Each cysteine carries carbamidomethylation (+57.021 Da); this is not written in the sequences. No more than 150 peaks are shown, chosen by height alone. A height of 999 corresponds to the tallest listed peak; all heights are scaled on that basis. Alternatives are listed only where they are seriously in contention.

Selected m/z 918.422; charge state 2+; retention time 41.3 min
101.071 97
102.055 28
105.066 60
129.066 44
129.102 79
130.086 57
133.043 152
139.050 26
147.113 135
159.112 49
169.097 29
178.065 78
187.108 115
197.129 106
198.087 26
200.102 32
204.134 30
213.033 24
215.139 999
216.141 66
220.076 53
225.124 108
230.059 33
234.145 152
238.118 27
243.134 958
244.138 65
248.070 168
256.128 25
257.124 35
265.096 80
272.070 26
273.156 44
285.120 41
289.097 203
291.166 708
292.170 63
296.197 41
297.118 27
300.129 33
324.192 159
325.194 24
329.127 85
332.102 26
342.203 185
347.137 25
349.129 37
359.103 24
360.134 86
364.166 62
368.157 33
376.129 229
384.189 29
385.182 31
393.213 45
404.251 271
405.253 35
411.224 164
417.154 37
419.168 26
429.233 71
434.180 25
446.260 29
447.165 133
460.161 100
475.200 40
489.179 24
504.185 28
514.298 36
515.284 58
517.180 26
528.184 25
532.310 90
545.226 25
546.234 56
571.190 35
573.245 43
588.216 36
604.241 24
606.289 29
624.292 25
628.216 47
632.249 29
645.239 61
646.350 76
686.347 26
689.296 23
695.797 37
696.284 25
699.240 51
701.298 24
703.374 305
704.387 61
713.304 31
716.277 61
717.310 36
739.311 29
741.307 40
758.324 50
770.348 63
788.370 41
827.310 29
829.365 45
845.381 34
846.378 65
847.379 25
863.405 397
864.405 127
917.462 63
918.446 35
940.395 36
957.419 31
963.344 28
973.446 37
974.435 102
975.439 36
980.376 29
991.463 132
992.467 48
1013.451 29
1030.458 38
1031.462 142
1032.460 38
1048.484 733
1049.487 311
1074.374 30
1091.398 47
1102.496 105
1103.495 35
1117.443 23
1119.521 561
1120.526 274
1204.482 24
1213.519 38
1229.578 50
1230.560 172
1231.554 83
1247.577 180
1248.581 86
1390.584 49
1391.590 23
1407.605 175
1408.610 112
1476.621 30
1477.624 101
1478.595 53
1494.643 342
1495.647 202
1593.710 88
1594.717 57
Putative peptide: EIVSCQAGQCGNQIGSK (prob. 99%)
Mods: only the fixed ones; Monoisotopic mass: 1834.8302 Da; Backbone bonds with an ion: 15 of 16; Order not shown by the fragments: E1-I2
Assignments:
147.11 y1
234.15 y2
291.17 y3
404.25 y4
532.31 y5
646.35 y6
703.37 y7
863.41 y8
991.46 y9
1048.48 y10
1119.52 y11
1247.58 y12
624.29 y12++
1407.61 y13
1494.64 y14
1593.71 y15
243.13 b2
342.20 b3
429.23 b4
845.38 b8
973.45 b9
129.10 y1-H2O
130.09 y1-NH3
273.16 y3-H2O
514.30 y5-H2O
515.28 y5-NH3
686.35 y7-NH3
846.38 y8-NH3
974.44 y9-NH3
1031.46 y10-NH3
1102.50 y11-NH3
1229.58 y12-H2O
1230.56 y12-NH3
1390.58 y13-NH3
695.80 y13-NH3++
1476.62 y14-H2O
1477.62 y14-NH3
739.31 y14-NH3++
225.12 b2-H2O
324.19 b3-H2O
411.22 b4-H2O
770.35 b7-H2O
102.06 a1
215.14 a2
129.07 internal AG
159.11 internal VS-CO
169.10 internal VS-H2O
187.11 internal VS
200.10 internal QA
220.08 internal SC-CO
230.06 internal SC-H2O
248.07 internal SC
257.12 internal QAG
289.10 internal CQ
300.13 internal GNQ
329.13 internal VSC-H2O
332.10 internal CGN
347.14 internal VSC
360.13 internal CQA
376.13 internal SCQ
385.18 internal QAGQ
417.15 internal CQAG
447.17 internal SCQA
460.16 internal QCGN
475.20 internal VSCQ
101.07 immonium Q
133.04 immonium C(cam)
216.14 a2 M+1
244.14 b2 M+1
292.17 y3 M+1
325.19 b3-H2O M+1
405.25 y4 M+1
847.38 y8-NH3 M+1
864.41 y8 M+1
975.44 y9-NH3 M+1
992.47 y9 M+1
1032.46 y10-NH3 M+1
1049.49 y10 M+1
1103.50 y11-NH3 M+1
1120.53 y11 M+1
1231.55 y12-NH3 M+1
1248.58 y12 M+1
1391.59 y13-NH3 M+1
1408.61 y13 M+1
1495.65 y14 M+1
1594.72 y15 M+1

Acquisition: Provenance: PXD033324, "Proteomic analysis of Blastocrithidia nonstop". Proteomic analysis of the trypanosomatid Blastocrithidia nonstop (strain p57), which uses an unusual genetic code, was carried out to confirm that in-frame stop codons are translated. there are no comparison groups. The digest was prepared with trypsin. For these measurements the instrument was LTQ Orbitrap Elite and fragmentation was done by HCD.